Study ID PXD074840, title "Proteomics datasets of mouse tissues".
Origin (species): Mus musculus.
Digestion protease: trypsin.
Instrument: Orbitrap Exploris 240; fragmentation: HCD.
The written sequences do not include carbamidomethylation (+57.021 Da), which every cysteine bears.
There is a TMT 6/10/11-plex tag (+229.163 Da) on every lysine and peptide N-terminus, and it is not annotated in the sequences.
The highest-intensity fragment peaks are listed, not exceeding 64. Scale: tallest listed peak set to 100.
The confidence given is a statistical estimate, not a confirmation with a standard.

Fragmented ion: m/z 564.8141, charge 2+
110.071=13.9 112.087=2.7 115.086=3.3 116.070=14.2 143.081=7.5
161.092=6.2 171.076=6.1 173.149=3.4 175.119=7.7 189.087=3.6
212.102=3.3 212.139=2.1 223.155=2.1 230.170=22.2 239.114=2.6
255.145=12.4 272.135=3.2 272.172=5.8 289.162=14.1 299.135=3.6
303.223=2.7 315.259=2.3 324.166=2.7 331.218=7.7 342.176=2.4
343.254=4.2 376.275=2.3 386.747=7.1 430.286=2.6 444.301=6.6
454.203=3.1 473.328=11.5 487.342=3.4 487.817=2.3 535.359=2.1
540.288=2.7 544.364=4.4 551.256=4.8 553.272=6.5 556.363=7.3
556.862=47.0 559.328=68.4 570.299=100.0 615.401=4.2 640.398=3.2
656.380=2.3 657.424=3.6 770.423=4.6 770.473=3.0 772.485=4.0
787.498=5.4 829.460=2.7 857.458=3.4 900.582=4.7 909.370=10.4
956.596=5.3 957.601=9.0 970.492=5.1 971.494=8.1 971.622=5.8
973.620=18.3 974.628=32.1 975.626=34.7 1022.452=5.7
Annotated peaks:
570.299  y5+
559.328  b3+
230.170  whole tag
255.145  y2-NH3+
175.119  y1+
331.218  b1+
444.301  b2+
553.272  y5-NH3+
272.172  y2+
770.423  b5+
299.135  PNS internal
857.458  b6+
112.087  immonium R-NH3
303.223  a1+
829.460  a6+
342.176  y3-NH3+
656.380  b4+
Proposed sequence: TLDPNSPR (0.99)
Modified residues: only the fixed ones; Molecular formula: C45[13C]4H82N13[15N]O16; Calculated mass: 1127.6138 Da; Stretches of unproven order: none